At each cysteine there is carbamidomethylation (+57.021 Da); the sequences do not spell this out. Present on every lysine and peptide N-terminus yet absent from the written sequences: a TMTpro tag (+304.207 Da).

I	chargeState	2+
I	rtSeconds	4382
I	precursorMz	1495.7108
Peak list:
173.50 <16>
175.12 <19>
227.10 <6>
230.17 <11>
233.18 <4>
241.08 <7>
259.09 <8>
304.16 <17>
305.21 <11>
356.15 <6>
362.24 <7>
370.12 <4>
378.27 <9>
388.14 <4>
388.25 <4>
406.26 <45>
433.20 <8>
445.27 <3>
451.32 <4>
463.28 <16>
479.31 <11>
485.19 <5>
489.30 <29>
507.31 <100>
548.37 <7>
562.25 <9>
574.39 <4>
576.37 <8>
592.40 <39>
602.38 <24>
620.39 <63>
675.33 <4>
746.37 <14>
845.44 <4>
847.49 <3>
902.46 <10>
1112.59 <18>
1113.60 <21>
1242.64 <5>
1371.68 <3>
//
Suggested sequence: TTIPEEEEEEEEEPIGVAIEEER - firm, 99%
Mods: only the fixed ones
Chemical formula: C120[13C]7H201N27[15N]2O53
Mass error: -1.0 ppm
Backbone bonds with an ion: 12 of 22
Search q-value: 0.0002
Protein match: Lamin-B1 (Lmnb1, G3V7U4)
Location: 548-570
Taxon: Rattus norvegicus
Order taken from the database: P4-E13, P14-I15
Peaks accounted for:
y1 175.12
internal PE 227.10
internal EE-H2O 241.08
internal EE 259.09
y2 304.16
cleaved tag 305.21
internal PEE 356.15
internal EEE-H2O 370.12
a1 378.27
internal EEE 388.14
b1 406.26
y3 433.20
a2 479.31
internal PEEE 485.19
b2-H2O 489.30
b2 507.31
y4 562.25
a3 592.40
b3-H2O 602.38
b3 620.39
y5 675.33
y6 746.37
y7 845.44
y8 902.46
y10 1112.59
y10 13C 1113.60

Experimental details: Organism: Rattus norvegicus. Recorded for this sample: material: whole brain. Proteins were proteolysed with trypsin. Spectra were recorded on Orbitrap Fusion using HCD fragmentation.